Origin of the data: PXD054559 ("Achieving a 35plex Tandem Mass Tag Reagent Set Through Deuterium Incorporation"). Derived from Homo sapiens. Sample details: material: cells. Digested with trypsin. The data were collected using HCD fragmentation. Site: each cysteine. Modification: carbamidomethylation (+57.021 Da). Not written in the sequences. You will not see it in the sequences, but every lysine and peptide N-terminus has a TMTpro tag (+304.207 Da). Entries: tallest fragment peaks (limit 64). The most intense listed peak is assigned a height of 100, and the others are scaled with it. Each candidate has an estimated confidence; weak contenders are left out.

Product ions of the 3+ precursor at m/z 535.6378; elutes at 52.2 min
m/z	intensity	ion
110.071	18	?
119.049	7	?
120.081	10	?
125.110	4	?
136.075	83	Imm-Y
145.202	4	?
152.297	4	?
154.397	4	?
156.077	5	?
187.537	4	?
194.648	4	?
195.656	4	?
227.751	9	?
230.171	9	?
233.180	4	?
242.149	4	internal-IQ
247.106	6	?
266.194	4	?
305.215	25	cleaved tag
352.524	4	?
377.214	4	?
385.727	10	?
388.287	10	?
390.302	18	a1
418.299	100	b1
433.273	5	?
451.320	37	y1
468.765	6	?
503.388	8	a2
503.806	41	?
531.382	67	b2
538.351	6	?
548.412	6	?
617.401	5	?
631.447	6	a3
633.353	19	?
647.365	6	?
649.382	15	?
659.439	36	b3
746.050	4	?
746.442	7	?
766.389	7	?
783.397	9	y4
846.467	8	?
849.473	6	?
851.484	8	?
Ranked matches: {"LIQYDCGK": "95%"}
Calculated monoisotopic mass: 1603.8889 Da
Precursor mass error: +1.7 ppm
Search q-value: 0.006
Organism: Homo sapiens
Stretches of unproven order: D5-G7